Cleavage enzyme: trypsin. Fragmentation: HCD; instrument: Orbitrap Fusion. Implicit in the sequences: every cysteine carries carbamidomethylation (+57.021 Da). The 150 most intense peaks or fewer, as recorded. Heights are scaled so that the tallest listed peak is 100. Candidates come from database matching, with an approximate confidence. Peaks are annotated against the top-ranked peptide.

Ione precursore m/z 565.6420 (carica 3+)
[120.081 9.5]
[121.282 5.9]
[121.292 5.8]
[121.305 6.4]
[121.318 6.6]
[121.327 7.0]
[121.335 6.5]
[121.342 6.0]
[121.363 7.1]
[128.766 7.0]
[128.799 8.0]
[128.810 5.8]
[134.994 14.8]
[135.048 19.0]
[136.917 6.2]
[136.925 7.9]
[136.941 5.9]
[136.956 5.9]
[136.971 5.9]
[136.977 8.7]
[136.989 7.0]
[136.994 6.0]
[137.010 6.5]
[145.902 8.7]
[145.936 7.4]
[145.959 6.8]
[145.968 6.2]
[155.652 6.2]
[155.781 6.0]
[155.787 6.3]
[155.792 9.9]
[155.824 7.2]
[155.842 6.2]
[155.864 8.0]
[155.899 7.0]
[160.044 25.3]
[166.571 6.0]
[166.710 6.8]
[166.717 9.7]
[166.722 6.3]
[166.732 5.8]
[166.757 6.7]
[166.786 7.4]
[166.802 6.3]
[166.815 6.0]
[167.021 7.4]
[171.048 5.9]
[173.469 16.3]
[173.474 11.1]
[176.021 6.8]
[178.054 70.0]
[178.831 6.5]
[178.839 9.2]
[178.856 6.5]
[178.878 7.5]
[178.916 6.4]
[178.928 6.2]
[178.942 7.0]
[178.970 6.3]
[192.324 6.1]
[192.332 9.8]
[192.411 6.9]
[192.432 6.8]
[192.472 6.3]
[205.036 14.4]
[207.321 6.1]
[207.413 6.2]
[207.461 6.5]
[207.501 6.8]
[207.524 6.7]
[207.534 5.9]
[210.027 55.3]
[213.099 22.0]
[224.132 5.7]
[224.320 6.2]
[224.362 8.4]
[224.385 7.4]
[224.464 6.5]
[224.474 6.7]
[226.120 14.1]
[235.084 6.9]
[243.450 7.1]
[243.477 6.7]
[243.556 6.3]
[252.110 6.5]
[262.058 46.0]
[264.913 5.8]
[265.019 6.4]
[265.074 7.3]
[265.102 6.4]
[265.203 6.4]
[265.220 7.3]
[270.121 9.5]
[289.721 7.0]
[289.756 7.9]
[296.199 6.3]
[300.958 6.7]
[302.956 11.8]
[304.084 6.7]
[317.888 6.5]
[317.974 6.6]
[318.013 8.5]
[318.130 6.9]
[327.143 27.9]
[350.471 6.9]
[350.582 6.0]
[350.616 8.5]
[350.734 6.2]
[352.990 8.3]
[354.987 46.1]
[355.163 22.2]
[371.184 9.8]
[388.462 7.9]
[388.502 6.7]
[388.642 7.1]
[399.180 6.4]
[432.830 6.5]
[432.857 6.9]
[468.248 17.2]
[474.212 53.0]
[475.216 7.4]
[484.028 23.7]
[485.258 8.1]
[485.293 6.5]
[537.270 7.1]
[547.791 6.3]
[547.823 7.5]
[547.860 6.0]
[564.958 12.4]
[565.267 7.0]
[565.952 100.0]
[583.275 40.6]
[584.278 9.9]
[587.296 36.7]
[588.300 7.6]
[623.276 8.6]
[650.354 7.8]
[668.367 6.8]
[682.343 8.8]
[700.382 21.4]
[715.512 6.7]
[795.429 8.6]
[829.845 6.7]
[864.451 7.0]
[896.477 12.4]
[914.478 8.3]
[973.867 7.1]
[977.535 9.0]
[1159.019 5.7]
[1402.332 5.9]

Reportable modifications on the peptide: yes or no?
No.

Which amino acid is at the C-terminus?
G, that is, glycine.

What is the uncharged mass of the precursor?
Neutral mass: 1693.904 Da; formula: (m/z − 1.00728) × 3.

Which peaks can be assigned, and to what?
y2 +HG (213.099) | y3 +G (270.121) | y4 +G (327.143) | y5 +F (474.212) | y6 +L (587.296) | y7 +L (700.382) | y9 +DV (914.478) | b6 (668.367) | b8 +ID (896.477) | y3-H2O (252.110) | b3-H2O (296.199) | b6-H2O (650.354) | b9-H2O (977.535) | F immonium (120.081) | y5 M+1 (475.216) | y6 M+1 (588.300)

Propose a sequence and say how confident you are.
ISIPQEIDVLLFGGHG
P(correct): 99%
Runners-up: none

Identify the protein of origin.
Putative undeca heme containing cytochrome c protein (torC, Q1Q0V4, Kuenenia stuttgartiensis), residues 381 to 396.

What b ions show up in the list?
b6 and b8.